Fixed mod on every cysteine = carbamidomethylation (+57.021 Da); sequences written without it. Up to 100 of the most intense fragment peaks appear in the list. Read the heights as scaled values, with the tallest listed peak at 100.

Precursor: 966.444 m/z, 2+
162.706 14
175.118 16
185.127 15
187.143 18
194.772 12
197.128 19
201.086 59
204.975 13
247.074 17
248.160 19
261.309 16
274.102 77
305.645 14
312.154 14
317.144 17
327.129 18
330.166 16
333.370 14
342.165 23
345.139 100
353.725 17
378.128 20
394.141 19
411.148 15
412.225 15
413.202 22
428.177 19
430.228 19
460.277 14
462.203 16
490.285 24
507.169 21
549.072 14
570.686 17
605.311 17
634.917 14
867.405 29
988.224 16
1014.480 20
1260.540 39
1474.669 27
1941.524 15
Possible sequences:
1. SGEAITIDMFFDDEITK - 99%
Elemental formula: C85H130N18O31S; Explained intensity: 51%; Bonds covered: 9 of 16; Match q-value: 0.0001; Protein match: ATP-dependent exonuclease (Fjoh_0730, A5FM07); Residues: 159-175; Taxon: Flavobacterium johnsoniae; Measured neutral mass: 1930.873 Da
Peak labels: y2+ (248.160), y4+ (490.285), y5+ (605.311), y7+ (867.405), y8+ (1014.480), y10+ (1260.540), y12+ (1474.669), b3+ (274.102), b4+ (345.139), b4-H2O+ (327.129), a4+ (317.144), TID-H2O internal (312.154), TID internal (330.166), FDD internal (378.128), DMF internal (394.141), FDDE internal (507.169)

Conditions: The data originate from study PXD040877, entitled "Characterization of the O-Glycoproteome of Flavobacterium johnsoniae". The origin of the sample is Flavobacterium johnsoniae UW101. Experimental condition: strain: UW101; material: soluble fraction; extract: SDS-PAGE gel bands, trypsin digest. Enzymatic digestion was performed using trypsin. Instrument used: Orbitrap Fusion Lumos.